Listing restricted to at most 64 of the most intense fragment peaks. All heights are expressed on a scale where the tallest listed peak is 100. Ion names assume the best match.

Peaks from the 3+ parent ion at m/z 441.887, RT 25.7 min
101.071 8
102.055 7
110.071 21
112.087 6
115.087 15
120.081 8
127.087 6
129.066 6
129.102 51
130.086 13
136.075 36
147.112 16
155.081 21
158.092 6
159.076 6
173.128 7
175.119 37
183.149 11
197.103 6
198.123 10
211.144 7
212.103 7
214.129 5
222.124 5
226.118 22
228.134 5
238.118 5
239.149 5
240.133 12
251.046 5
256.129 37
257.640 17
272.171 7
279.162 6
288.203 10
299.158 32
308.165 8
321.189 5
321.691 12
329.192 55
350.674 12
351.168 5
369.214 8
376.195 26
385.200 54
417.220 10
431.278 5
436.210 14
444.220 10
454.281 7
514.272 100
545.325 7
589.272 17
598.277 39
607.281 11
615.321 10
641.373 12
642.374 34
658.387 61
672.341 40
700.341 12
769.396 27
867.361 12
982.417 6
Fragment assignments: 175.119 y1 +R; 272.171 y2 +P; 329.192 y3 +G; 444.220 y4 +N(+0.98); 607.281 y5 +Y; 982.417 y8 +PYD; 598.277 y10^2 +GR; 158.092 y1-NH3; 867.361 y7-H2O; 589.272 y10-H2O^2; 700.341 b6-NH3; 350.674 b6-NH3^2; 436.210 parent-NH3^3; 112.087 Imm-R-NH3; 136.075 Imm-Y
Match: KGRPYDYN(+0.98)GPR [near certain]
PTMs: deamidation on N8
Calculated mass: 1322.6367 Da
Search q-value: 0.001
Protein match: Protein disulfide-isomerase A4 (PDIA4, P13667)
Position in protein: 260-270
Protein's organism: Homo sapiens
Observed mass: 1322.639 Da
Order not shown by the fragments: G2-R3, P4-D6

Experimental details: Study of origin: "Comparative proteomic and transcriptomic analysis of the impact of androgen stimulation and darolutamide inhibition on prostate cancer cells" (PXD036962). Derived from Homo sapiens. Sample conditions: strain: VCaP; material: prostate cancer cell line. Digest: trypsin. Which instrument and fragmentation? Q Exactive Plus and HCD.